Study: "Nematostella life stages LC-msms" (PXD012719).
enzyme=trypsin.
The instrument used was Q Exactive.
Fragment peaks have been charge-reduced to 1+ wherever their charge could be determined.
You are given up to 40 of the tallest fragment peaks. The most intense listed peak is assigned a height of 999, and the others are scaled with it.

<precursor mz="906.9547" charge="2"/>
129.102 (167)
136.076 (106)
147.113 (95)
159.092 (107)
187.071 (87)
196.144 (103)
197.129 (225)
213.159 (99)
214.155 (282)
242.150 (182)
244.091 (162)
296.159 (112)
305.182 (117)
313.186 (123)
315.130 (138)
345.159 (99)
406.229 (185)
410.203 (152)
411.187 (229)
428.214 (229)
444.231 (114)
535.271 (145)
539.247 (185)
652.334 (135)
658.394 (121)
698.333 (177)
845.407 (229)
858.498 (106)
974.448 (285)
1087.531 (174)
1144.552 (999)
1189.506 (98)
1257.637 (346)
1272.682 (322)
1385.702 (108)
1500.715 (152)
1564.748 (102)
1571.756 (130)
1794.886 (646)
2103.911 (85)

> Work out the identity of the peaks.
129.102 y1-H2O; 136.076 Imm-Y; 147.113 y1; 187.071 internal AD; 214.155 a2; 242.150 b2; 244.091 internal DQ; 296.159 b3-NH3; 305.182 y3; 313.186 b3; 315.130 internal ADQ; 406.229 y4; 410.203 b4-H2O; 411.187 b4-NH3; 428.214 b4; 535.271 y5; 539.247 b5-NH3; 652.334 b6-NH3; 698.333 y6; 845.407 y7; 974.448 y8; 1087.531 y9; 1144.552 y10; 1257.637 y11; 1385.702 y12; 1500.715 y13; 1571.756 y14

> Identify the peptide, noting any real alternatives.
QLADQLGLEFYETSAK
Confidence: very strong, 99%

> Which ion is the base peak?
Peak at m/z 1144.552, assigned y10: the last 10 residues (GLEFYETSAK), charge 1+.

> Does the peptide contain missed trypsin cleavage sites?
No missed sites.

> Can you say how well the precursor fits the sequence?
Compared with the calculated m/z (906.9543), the error amounts to +0.4 ppm.

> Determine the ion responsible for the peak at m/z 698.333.
m/z 698.333 is identified as y6, representing the last 6 residues (YETSAK), charge 1+.